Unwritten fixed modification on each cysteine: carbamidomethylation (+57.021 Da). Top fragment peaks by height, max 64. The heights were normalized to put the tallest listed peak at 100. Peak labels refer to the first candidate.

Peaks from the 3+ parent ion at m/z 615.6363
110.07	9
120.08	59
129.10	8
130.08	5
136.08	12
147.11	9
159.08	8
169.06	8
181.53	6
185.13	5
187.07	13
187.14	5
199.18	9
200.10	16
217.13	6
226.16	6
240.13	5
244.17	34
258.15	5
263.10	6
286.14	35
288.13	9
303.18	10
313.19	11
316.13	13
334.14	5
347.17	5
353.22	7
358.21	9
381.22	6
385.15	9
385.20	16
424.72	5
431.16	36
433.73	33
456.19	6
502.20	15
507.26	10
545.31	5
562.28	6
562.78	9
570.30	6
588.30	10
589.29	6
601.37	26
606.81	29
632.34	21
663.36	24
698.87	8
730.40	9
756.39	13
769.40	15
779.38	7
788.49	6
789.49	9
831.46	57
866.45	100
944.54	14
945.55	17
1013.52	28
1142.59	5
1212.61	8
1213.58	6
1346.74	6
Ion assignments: 303.18 is y2, 545.31 is y4, 632.34 is y5, 769.40 is y6, 385.20 is y6++, 866.45 is y7, 433.73 is y7++, 1013.52 is y8, 507.26 is y8++, 1212.61 is y10, 606.81 is y10++, 663.36 is y11++, 698.87 is y12++, 756.39 is y13++, 187.07 is b2, 334.14 is b3, 1213.58 is b11, 424.72 is y7-H2O++, 562.28 is y9-H2O++, 562.78 is y9-NH3++, 169.06 is b2-H2O, 316.13 is b3-H2O, 431.16 is b4-H2O, 502.20 is b5-H2O, 159.08 is a2, 185.13 is AL internal, 200.10 is AQ internal, 263.10 is FD internal, 313.19 is LAQ internal, 347.17 is AQF internal, 110.07 is immonium H, 120.08 is immonium F
Assignment: EGFDALAQFPHSLEQR, almost certain, 99%
Chemical formula: C82H121N23O26
Mass error: +1.0 ppm
Explained intensity: 60%
Backbone bonds with an ion: 11 of 15
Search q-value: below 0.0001
From protein: Ribosome assembly factor mrt4 (TGME49_255320, A0A125YTV0)

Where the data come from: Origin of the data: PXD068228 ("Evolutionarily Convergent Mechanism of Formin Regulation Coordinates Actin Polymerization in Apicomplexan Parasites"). The sample is from Toxoplasma gondii ME49. Sample conditions: strain: ME49; extract: in-gel tryptic digest. The digest was prepared with trypsin. These spectra were measured on Orbitrap Eclipse.